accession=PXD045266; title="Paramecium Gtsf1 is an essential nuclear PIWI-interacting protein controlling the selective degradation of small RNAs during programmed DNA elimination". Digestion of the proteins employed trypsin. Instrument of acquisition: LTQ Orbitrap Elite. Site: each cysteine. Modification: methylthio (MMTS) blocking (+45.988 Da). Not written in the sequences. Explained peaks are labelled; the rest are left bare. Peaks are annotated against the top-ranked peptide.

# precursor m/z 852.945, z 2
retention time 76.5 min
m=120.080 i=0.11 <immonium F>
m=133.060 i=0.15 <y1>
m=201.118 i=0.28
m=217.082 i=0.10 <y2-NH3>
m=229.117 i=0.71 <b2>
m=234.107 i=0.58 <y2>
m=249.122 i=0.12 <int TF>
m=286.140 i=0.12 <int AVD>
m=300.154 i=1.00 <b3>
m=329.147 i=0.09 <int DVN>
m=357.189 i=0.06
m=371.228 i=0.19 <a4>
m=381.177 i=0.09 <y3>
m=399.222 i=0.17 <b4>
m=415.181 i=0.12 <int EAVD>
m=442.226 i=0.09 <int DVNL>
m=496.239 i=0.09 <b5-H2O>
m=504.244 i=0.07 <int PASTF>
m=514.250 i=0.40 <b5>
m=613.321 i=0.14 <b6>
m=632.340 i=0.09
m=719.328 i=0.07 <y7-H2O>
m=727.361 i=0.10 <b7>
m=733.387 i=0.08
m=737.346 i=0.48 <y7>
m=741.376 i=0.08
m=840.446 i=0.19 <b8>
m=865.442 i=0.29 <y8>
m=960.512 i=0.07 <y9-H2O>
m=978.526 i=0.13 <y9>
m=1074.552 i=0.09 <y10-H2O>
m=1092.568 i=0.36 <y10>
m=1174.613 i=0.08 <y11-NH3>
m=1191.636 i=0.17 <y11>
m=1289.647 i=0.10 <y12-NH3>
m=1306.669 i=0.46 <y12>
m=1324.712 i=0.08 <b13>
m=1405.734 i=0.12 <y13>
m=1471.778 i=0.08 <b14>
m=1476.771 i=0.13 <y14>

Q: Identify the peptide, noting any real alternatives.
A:
1) VEAVDVNLKPASTFTN: 99%

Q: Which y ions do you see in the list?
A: y1, y2, y3, y7, y8, y9, y10, y11, y12, y13 and y14.

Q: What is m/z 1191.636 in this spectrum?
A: Peak m/z 1191.636 -> y11: the last 11 residues (VNLKPASTFTN), charge 1+.

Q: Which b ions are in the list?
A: b2, b3, b4, b5, b6, b7, b8, b13 and b14.

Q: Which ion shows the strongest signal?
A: m/z 300.154 corresponds to b3, i.e. the first 3 residues (VEA), charge 1+.